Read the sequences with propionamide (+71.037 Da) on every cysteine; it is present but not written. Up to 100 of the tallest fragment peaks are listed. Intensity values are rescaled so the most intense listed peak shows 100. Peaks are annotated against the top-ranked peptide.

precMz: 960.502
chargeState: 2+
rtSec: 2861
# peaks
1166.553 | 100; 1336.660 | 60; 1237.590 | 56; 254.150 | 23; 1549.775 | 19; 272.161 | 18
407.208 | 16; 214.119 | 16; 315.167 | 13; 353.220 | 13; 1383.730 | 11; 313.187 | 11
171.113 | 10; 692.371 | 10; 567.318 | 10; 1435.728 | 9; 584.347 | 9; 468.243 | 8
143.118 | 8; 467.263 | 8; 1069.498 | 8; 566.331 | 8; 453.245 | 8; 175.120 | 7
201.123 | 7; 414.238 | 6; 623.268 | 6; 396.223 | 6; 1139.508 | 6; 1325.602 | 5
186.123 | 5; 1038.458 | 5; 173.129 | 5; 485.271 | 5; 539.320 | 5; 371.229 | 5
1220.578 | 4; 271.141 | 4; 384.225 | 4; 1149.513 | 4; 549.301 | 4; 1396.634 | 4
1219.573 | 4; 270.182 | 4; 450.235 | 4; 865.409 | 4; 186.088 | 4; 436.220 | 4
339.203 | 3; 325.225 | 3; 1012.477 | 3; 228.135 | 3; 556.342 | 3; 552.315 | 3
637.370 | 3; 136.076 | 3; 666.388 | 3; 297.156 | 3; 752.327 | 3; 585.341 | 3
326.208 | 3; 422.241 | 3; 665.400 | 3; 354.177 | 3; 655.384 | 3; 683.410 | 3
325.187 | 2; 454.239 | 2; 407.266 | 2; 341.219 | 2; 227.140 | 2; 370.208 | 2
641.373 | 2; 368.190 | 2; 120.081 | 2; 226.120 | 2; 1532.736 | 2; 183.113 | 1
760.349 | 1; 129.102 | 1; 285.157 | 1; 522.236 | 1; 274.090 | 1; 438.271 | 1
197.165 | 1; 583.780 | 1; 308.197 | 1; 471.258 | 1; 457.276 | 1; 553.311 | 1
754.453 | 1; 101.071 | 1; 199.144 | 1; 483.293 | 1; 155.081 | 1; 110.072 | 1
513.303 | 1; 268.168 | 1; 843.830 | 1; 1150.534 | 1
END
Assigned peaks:
m/z 1166.553: y10
m/z 1336.660: y12
m/z 1237.590: y11
m/z 254.150: b3-H2O
m/z 1549.775: y14
m/z 272.161: b3
m/z 407.208: y3
m/z 214.119: internal VN
m/z 315.167: internal TVN
m/z 353.220: b4-H2O
m/z 313.187: internal VNV
m/z 171.113: b2
m/z 567.318: b6-NH3
m/z 1435.728: y13
m/z 584.347: b6
m/z 468.243: b5-NH3
m/z 143.118: a2
m/z 467.263: b5-H2O
m/z 1069.498: y9
m/z 566.331: b6-H2O
m/z 175.120: y1
m/z 201.123: internal TV
m/z 414.238: internal TVNV
m/z 186.123: internal VN-CO
m/z 173.129: internal TV-CO
m/z 485.271: b5
m/z 371.229: b4
m/z 1220.578: y11-H2O 13C
m/z 384.225: internal NVVA
m/z 1219.573: y11-H2O
m/z 270.182: internal VVA
m/z 865.409: y7
m/z 1012.477: y8
m/z 666.388: b7-NH3
m/z 297.156: internal TVN-H2O
m/z 752.327: y6
m/z 665.400: b7-H2O
m/z 683.410: b7
m/z 325.187: internal VAPG
m/z 120.081: Imm-F
m/z 226.120: internal APG
m/z 1532.736: y14-NH3
m/z 183.113: internal TV-H2O
m/z 522.236: y4
m/z 583.780: y10²⁺
m/z 457.276: a5
m/z 754.453: b8
m/z 199.144: internal VV
m/z 155.081: internal PG
m/z 268.168: internal VAP
Best hit: GITVNVVAPGFIETDMTR (prob. 0.99)
Mods: none | Bonds covered: 14 of 17 | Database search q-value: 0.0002 | Stretches of unproven order: G1-I2, E13-T14, M16-T17

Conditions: Cleavage enzyme: trypsin. MS used: Q Exactive.